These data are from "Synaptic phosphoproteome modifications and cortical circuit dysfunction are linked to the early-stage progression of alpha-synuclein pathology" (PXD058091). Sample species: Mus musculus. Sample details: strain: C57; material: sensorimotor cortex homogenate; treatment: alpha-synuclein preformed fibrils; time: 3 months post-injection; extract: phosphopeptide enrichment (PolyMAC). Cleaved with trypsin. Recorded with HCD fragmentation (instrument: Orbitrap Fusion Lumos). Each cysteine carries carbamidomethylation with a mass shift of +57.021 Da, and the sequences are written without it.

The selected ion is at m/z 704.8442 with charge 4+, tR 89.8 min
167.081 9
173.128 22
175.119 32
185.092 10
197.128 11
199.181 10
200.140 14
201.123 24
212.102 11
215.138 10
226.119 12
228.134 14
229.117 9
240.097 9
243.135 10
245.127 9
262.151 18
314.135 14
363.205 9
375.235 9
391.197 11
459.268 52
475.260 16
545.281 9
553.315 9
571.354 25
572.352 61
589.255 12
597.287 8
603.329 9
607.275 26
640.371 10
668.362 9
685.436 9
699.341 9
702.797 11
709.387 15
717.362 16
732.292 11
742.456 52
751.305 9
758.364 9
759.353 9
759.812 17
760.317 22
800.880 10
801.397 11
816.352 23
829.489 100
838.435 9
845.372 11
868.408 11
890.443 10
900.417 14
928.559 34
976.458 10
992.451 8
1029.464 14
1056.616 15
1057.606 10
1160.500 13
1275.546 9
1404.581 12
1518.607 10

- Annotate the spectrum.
  y8 (829.49), y5 (572.35), y7 (742.46), y4 (459.27), y9 (928.56), y1 (175.12), b2 (201.12), b14²⁺ (816.35), a2 (173.13), b13²⁺ isotope (760.32), b13²⁺ (759.81), y10 (1056.62), b9 (1029.46), int NL-CO (200.14), b8 (900.42), int NL (228.13), b10 (1160.50), b12 (1404.58), int LE (243.14), b13 (1518.61), int LE-CO (215.14), b13-NH3²⁺ (751.31), y6 (685.44)

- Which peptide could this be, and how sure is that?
  VTNDARENEMDENLEQVSGIIGNLR
Assignment confidence: 0.99